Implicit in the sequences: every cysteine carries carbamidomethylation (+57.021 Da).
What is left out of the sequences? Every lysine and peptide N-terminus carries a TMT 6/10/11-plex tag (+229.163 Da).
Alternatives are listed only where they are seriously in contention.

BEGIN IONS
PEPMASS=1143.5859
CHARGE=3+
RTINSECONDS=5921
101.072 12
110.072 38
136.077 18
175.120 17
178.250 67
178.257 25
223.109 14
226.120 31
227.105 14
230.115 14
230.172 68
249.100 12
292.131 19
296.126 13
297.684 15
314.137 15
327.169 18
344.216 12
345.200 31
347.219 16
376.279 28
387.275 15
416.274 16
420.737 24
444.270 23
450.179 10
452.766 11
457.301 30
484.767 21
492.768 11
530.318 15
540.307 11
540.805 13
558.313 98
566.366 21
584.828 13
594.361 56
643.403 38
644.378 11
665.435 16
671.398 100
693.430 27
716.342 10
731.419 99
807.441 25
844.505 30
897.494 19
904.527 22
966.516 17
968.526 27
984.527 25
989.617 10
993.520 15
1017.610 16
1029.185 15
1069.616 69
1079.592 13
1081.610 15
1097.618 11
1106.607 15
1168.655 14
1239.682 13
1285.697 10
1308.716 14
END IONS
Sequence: NLHVM[+15.9949]QLPQTQQDEASQELWYQEVLR, 0.99
Chemical formula: C147[13C]4H235N40[15N]O48S; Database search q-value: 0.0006; Protein: 2-hydroxyglutaryl-CoA dehydratase D-component (Dhaf_3912, B8FSD9); Protein positions: 122-147
Labelled peaks:
y1: 175.120
y3: 387.275
y5: 644.378
y6: 807.441
y7: 993.520
y8: 1106.607
y25+++: 1029.185
b1: 344.216
b2: 457.301
b3: 594.361
b3++: 297.684
b4: 693.430
b4++: 347.219
b5++: 420.737
b6: 968.526
b6++: 484.767
b7: 1081.610
b6-CH4SO: 904.527
b7-CH4SO: 1017.610
a3: 566.366
a4: 665.435
internal PQT: 327.169
immonium Q: 101.072
immonium H: 110.072
immonium Y: 136.077
intact tag: 230.172

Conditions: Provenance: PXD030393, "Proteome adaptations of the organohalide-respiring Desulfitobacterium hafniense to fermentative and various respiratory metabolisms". The sample under study is from Desulfitobacterium hafniense DCB-2. The protease here was trypsin. Setup: Orbitrap Fusion Lumos, HCD.